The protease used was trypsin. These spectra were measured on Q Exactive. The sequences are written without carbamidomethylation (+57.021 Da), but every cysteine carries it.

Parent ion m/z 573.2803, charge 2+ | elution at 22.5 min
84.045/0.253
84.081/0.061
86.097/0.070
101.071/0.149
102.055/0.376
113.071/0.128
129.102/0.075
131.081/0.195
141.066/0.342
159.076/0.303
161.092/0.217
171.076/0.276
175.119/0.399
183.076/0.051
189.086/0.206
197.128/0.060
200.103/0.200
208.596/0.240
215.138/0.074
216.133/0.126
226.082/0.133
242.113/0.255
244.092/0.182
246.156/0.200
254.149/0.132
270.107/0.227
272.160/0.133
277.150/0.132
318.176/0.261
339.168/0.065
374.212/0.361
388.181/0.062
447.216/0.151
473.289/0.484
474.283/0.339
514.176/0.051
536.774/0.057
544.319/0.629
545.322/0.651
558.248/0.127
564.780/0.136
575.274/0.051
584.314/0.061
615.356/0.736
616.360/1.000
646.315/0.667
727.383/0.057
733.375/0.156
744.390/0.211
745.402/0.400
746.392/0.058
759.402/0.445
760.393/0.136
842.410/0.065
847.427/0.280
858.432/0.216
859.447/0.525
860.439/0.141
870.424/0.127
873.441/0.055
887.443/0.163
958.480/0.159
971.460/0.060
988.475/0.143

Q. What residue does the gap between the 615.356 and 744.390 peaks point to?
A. gap=129.034; residue=glutamate (E); residue mass=129.043

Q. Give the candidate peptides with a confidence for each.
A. GTENEAAVQAR
Probability: 99%
Alternative assignments: nothing close

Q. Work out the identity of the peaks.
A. 615.356 -> y6, 544.319 -> y5, 473.289 -> y4, 175.119 -> y1, 102.055 -> immonium E, 374.212 -> y3, 141.066 -> b2-H2O, 159.076 -> b2, 84.045 -> immonium E-H2O, 270.107 -> b3-H2O, 858.432 -> y8, 744.390 -> y7, 246.156 -> y2, 131.081 -> a2, 101.071 -> immonium Q, 727.383 -> y7-NH3, 514.176 -> b5-NH3
Probable co-eluting peptide: TSAQLAQEGGGK (2+), giving 189.086 -> b2, 318.176 -> y4, 388.181 -> b4, 447.216 -> y5, 575.274 -> y6, 646.315 -> y7, 759.402 -> y8